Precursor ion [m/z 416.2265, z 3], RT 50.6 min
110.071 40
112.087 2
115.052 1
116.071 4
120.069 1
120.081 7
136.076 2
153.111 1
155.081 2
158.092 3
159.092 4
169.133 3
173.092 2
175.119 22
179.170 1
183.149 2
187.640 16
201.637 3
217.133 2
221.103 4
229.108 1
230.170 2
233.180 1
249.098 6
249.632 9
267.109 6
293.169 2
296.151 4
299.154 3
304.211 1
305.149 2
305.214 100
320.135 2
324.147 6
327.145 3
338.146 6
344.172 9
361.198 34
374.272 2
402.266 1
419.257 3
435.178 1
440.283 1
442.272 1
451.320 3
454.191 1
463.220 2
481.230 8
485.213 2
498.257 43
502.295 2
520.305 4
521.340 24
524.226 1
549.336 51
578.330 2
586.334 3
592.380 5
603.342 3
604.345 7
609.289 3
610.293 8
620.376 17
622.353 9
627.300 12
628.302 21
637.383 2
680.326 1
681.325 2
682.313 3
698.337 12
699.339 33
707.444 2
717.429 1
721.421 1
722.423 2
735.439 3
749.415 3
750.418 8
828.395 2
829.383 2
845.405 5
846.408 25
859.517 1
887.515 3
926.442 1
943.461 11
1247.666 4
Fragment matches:
| m/z | ion |
|---|---|
| 110.071 | Imm-H |
| 112.087 | Imm-R-NH3 |
| 120.081 | Imm-F |
| 158.092 | y1-NH3 |
| 159.092 | Imm-W |
| 175.119 | y1 |
| 249.098 | internal EH-H2O |
| 249.632 | y3²⁺ |
| 267.109 | internal EH |
| 296.151 | internal HW-CO |
| 305.149 | y4-H2O²⁺ |
| 305.214 | cleaved tag |
| 320.135 | internal AEH-H2O |
| 324.147 | internal HW |
| 338.146 | internal AEH |
| 344.172 | y2-NH3 |
| 361.198 | y2 |
| 374.272 | a1 |
| 402.266 | b1 |
| 481.230 | y3-NH3 |
| 485.213 | internal FAEH |
| 498.257 | y3 |
| 521.340 | a2 |
| 524.226 | internal AEHW |
| 549.336 | b2 |
| 592.380 | a3 |
| 609.289 | y4-H2O |
| 620.376 | b3 |
| 627.300 | y4 |
| 680.326 | y5-H2O |
| 698.337 | y5 |
| 721.421 | a4 |
| 749.415 | b4 |
| 845.405 | y6 |
Proposed peptides: {"(tmtpro)-PFAEHWR": 0.99}
Mods: a TMTpro tag on the N-terminus | Organism: Rattus norvegicus | Order taken from the database: none

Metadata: The sample was prepared from Rattus norvegicus. Experimental condition: material: hippocampus; time: young adult (8 weeks old at start); tmt mix: ethanol gavage and water gavage rats; fraction: 8. The protease here was trypsin. The mass spectrometer was Q Exactive HF.